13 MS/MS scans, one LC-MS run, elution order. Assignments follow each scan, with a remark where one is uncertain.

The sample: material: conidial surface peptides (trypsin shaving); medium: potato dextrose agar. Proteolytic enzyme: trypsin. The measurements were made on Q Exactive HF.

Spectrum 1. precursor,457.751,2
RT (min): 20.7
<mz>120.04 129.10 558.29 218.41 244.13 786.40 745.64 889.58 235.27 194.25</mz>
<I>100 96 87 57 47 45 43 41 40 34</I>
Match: KDIPEGGAK, 90%
Mods: none; Specificity: one end was not made by the enzyme; Order not fixed by the main ion series: P4-K9
Fragment annotation:
129.10	y1-H2O
558.29	y6
244.13	b2
786.40	y8

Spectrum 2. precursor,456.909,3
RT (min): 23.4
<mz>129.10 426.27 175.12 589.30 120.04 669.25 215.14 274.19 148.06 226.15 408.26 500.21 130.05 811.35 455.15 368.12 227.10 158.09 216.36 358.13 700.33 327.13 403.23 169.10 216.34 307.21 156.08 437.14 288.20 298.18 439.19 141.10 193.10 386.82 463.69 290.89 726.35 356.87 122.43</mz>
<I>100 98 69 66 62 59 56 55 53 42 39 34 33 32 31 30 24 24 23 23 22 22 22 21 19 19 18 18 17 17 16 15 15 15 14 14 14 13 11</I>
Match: KPVTPEQGEEVR, 99%
Mods: none; Specificity: one end was not made by the enzyme; Order not fixed by the main ion series: K1-P2, V3-T4, P5-Q7, G8-E9
Fragment annotation:
426.27	b4
175.12	y1
589.30	y5
274.19	y2
226.15	b2
408.26	b4-H2O
158.09	y1-NH3
700.33	y6-NH3
403.23	y3
307.21	b3-H2O

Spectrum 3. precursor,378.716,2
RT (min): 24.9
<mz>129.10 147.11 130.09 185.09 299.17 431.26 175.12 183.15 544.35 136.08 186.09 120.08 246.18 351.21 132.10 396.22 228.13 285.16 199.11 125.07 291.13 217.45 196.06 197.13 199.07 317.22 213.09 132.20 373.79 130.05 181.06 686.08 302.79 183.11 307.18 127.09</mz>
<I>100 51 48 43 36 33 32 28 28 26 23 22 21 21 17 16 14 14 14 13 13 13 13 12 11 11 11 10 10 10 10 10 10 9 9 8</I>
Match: DPINAVK, 99%
Mods: none; Specificity: one end was not made by the enzyme; Order not fixed by the main ion series: D1-P2
Fragment annotation:
129.10	y1-H2O
147.11	y1
130.09	y1-NH3
185.09	a2
299.17	internal INA
431.26	y4
544.35	y5
246.18	y2
396.22	internal PINA
285.16	internal NAV
317.22	y3
213.09	b2

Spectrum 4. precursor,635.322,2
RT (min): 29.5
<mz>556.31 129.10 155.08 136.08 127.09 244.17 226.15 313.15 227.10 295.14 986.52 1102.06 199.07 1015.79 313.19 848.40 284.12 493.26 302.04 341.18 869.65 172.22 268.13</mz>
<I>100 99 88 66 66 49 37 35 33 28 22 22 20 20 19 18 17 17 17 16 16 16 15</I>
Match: GPESTELPTNPK, 75%
Fragment annotation:
556.31	y5
129.10	y1-H2O
155.08	b2
127.09	a2
244.17	y2
226.15	y2-H2O
313.15	internal PTN
227.10	internal PE
295.14	internal PTN-H2O
986.52	y9
284.12	b3
341.18	y3-NH3

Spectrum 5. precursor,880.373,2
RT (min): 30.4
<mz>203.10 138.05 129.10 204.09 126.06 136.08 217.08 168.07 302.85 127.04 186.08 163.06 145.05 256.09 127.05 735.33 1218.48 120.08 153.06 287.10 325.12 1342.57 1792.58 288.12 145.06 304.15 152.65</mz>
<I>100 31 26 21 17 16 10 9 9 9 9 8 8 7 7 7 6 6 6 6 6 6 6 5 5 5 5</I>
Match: GSEFAKDNTGYGNDTPS, 90%
Mods: none; Specificity: one end was not made by the enzyme; Order not fixed by the main ion series: G1-S2, E3-D7, N8-D14, P16-S17
Fragment annotation:
203.10	y2
136.08	imm(Y)
217.08	internal SE
256.09	b3-H2O
127.05	b2-H2O
735.33	b7
120.08	imm(F)
287.10	internal GND
145.06	b2
304.15	y3

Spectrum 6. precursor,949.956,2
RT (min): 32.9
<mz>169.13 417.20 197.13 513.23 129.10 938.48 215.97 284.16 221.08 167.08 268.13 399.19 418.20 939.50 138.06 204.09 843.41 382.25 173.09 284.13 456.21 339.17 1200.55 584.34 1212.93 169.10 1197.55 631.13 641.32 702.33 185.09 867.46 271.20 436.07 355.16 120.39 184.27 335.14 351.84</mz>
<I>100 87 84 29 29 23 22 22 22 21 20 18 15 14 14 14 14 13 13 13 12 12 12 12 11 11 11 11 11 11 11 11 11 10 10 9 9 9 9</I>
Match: SGDPGVKTTPADAPSTPVSD, 85%
Mods: none; Protein match: NADH dehydrogenase [ubiquinone] iron-sulfur protein 4, mitochondrial (ALT_4337, A0AAN5YRP0); Specificity: one end was not made by the enzyme; Order not fixed by the main ion series: S1-V6, P10-A13, P14-T16, P17-V18, S19-D20
Fragment annotation:
417.20	y4
513.23	b6
284.16	internal PVS
221.08	y2
399.19	y4-H2O
843.41	b9
382.25	internal PGVK
284.13	internal PAD
584.34	internal PGVKTT
641.32	b7
702.33	y7
355.16	internal PADA

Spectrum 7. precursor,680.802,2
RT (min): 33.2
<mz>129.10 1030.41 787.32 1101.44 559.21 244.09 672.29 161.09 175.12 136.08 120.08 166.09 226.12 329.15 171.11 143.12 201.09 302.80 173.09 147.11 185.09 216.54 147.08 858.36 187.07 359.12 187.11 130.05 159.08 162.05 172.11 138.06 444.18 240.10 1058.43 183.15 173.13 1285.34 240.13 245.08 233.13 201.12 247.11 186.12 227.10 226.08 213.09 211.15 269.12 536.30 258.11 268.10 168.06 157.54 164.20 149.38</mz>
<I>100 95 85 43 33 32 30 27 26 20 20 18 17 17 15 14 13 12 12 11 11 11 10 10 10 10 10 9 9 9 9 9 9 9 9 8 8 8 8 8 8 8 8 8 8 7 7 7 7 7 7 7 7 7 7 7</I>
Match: RGDDDLDAGDAVAA, 99%
Mods: none; Specificity: one end was not made by the enzyme; Order not fixed by the main ion series: R1-D4, G9-D10
Fragment annotation:
1030.41	b10
787.32	b7
1101.44	b11
559.21	b5
244.09	internal DAG
672.29	b6
161.09	y2
858.36	b8
359.12	internal DAGD
444.18	b4

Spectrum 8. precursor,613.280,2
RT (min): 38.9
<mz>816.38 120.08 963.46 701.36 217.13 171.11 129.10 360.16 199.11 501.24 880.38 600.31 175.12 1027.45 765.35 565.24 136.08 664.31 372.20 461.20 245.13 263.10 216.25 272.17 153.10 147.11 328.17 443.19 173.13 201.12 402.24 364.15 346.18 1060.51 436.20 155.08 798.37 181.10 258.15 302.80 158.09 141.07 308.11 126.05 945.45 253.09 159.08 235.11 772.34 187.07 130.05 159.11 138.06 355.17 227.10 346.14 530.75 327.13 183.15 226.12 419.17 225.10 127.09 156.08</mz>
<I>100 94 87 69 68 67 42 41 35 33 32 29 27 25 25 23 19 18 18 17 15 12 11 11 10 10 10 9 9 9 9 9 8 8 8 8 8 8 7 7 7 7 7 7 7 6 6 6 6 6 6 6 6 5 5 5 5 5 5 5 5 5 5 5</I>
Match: TPFDTVENM(ox)R, 99%
Mods: oxidation on M9; Specificity: one end was not made by the enzyme; Order not fixed by the main ion series: T1-P2, N8-M9
Fragment annotation:
816.38	y7-CH4SO
120.08	imm(F)
963.46	y8-CH4SO
701.36	y6-CH4SO
171.11	a2
360.16	internal PFD
199.11	b2
501.24	y4-CH4SO
880.38	y7
600.31	y5-CH4SO
175.12	y1
1027.45	y8
765.35	y6
565.24	y4
664.31	y5
372.20	y3-CH4SO
461.20	b4
328.17	b3-H2O
443.19	b4-H2O
364.15	internal FDT
346.18	b3
436.20	y3
181.10	b2-H2O
258.15	y2-CH4SO
158.09	y1-NH3
772.34	b7-H2O
419.17	y3-NH3

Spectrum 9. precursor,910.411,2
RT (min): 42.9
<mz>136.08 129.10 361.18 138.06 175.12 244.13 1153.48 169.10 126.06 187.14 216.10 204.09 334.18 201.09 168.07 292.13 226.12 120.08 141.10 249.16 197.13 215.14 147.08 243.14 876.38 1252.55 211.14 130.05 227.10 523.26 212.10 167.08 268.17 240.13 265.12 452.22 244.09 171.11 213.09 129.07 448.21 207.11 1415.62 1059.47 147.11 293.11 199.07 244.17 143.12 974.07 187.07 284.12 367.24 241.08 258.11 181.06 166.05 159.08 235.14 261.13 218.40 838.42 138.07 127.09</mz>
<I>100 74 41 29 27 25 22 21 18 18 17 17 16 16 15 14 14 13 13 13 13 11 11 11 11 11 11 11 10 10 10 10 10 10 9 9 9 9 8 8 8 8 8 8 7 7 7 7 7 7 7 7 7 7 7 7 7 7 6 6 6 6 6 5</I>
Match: LGYAYVNYNNTADGER, 99%
Mods: none; Specificity: one end was not made by the enzyme; Order not fixed by the main ion series: L1-G2, N7-Y8, N9-D13, G14-E15
Fragment annotation:
136.08	imm(Y)
361.18	y3
175.12	y1
1153.48	y10
334.18	b3
292.13	internal GYA
876.38	y8
1252.55	y11
244.09	internal ADG
171.11	b2
1415.62	y12
143.12	a2

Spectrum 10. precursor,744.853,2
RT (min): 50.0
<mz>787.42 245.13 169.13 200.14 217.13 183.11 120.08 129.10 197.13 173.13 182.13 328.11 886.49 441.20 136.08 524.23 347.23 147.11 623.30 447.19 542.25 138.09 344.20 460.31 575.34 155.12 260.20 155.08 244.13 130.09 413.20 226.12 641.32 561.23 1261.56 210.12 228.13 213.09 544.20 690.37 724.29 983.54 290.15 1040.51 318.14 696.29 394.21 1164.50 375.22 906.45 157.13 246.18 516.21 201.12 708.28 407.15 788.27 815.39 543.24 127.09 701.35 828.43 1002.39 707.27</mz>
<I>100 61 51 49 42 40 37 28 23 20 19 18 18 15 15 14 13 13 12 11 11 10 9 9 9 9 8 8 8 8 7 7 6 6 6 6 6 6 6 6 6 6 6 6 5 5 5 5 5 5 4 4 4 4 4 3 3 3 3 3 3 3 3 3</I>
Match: QVPGYENYYDKL, 70%
Fragment annotation:
200.14	a2
136.08	imm(Y)
260.20	y2
1261.56	y10
210.12	b2-H2O
228.13	b2
375.22	y3
815.39	y6
701.35	y5

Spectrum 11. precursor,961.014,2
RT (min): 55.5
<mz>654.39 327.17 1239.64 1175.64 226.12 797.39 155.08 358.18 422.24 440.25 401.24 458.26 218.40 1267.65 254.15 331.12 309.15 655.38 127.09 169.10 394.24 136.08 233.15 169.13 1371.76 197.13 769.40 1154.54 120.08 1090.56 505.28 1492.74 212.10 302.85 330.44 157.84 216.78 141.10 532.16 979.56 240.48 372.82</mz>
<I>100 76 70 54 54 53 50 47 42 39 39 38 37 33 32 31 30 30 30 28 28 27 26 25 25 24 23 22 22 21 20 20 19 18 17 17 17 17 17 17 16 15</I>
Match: GAPARDTGAPIM(ox)IPVGPATL, 90%
Mods: oxidation on M12; Protein match: ATP synthase subunit beta (ALT_6873, A0AAN4PNT8); Specificity: one end was not made by the enzyme; Order not fixed by the main ion series: G1-P3, A4-A9, P10-I13, P14-V15, P17-A18, T19-L20
Fragment annotation:
654.39	y7
327.17	internal TGAP
226.12	b3
797.39	b9
358.18	internal PIM(ox)
422.24	internal PVGPA
440.25	y5-H2O
401.24	y4
458.26	y5
1267.65	b13
254.15	internal PVG
233.15	y2
769.40	a9
1090.56	b12-CH4SO

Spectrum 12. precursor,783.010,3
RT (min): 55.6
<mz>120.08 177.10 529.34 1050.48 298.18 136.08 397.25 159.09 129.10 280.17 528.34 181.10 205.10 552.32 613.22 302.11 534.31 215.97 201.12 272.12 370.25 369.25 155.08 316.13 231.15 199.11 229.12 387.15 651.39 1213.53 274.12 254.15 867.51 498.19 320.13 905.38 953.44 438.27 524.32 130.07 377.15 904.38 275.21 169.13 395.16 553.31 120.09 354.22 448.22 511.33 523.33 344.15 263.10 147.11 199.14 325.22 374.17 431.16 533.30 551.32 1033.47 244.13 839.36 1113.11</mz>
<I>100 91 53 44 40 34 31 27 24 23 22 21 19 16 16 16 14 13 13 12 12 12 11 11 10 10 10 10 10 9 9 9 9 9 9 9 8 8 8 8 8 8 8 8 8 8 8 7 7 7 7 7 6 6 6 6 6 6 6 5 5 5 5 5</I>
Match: GFDGVDIDWEYPGGNGDDYKK, 90%
Mods: none; Specificity: one end was not made by the enzyme; Order not fixed by the main ion series: G1-F2, V5-Y11, G13-D18
Fragment annotation:
120.08	imm(F)
177.10	a2
1050.48	y10
136.08	imm(Y)
159.09	imm(W)
129.10	y1-H2O
205.10	b2
302.11	b3-H2O
201.12	internal DI-CO
272.12	internal DGV
155.08	internal PG
316.13	internal WE
229.12	internal DI
387.15	internal DGVD
320.13	b3
953.44	y9
438.27	y3
377.15	b4
275.21	y2
263.10	internal FD
147.11	y1
431.16	internal DWE
1033.47	y10-NH3

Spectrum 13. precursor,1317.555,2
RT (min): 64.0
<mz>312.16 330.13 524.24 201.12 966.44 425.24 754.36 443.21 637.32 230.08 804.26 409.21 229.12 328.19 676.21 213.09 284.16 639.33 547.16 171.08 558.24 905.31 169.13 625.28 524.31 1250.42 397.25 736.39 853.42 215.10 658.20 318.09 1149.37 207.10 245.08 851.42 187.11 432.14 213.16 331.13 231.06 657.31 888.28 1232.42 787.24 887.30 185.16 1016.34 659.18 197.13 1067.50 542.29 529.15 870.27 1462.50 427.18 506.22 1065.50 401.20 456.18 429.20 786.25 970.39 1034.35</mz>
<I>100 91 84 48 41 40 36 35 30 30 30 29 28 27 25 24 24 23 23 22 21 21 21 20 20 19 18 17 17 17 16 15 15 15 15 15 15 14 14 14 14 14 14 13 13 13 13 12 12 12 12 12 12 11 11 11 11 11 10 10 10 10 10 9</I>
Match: NDSDDEQTEDTPDPVDIVDDVLST, 90%
Mods: none; Protein match: Uncharacterized protein (CNMCM8927_007681, A0AAN5YNG4); Specificity: one end was not made by the enzyme; Order not fixed by the main ion series: N1-D2, S3-D4, P12-D13, P14-L22, S23-T24
Fragment annotation:
312.16	internal DPV
330.13	internal VDD
524.24	internal PDPVD
425.24	internal PVDI
443.21	internal DIVD
637.32	internal PDPVDI
230.08	b2
804.26	b7
409.21	internal PDPV
328.19	internal VDI
676.21	b6
639.33	internal PVDIVD
547.16	b5
905.31	b8
524.31	internal PVDIV
1250.42	b11
658.20	b6-H2O
318.09	internal DSD
1149.37	b10
207.10	y2
432.14	b4
888.28	b8-NH3
1232.42	b11-H2O
787.24	b7-NH3
887.30	b8-H2O
1016.34	b9-H2O
659.18	b6-NH3
529.15	b5-H2O
1462.50	b13
427.18	internal DPVD
786.25	b7-H2O
1034.35	b9